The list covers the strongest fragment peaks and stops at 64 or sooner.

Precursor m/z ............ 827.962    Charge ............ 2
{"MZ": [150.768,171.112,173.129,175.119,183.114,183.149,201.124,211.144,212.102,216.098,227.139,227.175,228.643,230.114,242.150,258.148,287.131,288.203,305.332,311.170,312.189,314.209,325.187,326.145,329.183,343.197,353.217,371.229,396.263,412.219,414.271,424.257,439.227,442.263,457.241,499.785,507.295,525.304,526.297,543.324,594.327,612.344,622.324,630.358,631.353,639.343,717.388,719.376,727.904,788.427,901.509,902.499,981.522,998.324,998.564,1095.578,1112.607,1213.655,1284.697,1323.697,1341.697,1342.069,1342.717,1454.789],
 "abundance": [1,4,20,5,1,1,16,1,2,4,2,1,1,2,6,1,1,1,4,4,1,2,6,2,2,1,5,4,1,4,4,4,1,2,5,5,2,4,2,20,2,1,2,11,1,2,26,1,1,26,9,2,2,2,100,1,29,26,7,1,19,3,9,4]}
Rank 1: SILGATNPLASSPGTIR [99%]
PTMs: none; Chemical formula: C71H123N21O24; Theoretical neutral mass: 1653.9050 Da; Explained intensity: 83%; Bonds covered: 12 of 16; Order not shown by the fragments: S1-I2, T6-N7, P13-T15
Explained peaks: [(171.112, "int. LG"), (173.129, "a(2)"), (175.119, "y(1)"), (183.114, "b(2)-H2O"), (183.149, "int. PL-CO"), (201.124, "b(2)"), (211.144, "int. PL"), (212.102, "int. NP"), (216.098, "int. TN"), (227.175, "int. IL"), (230.114, "int. GAT"), (242.150, "int. LGA"), (288.203, "y(2)"), (314.209, "b(3)"), (325.187, "int. NPL"), (343.197, "int. LGAT"), (353.217, "b(4)-H2O"), (371.229, "b(4)"), (414.271, "a(5)"), (424.257, "b(5)-H2O"), (442.263, "b(5)"), (499.785, "y(10) 2+"), (525.304, "b(6)-H2O"), (526.297, "y(5)-NH3"), (612.344, "y(6)-H2O"), (630.358, "y(6)"), (639.343, "b(7)-H2O"), (717.388, "y(7)"), (727.904, "y(15) 2+"), (788.427, "y(8)"), (901.509, "y(9)"), (998.564, "y(10)"), (1095.578, "b(12)-NH3"), (1112.607, "b(12)"), (1213.655, "y(12)"), (1284.697, "y(13)"), (1323.697, "y(14)-H2O"), (1341.697, "y(14)"), (1454.789, "y(15)")]

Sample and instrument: organism=Verticillium dahliae JR2. Experimental condition: strain: JR2; material: vegetative mycelium; medium: potato dextrose medium; time: 72 h growth; extract: GFP-Trap affinity pull-down eluate. The peptides result from digestion with trypsin. Precursors were fragmented using HCD; instrument: Q Exactive HF.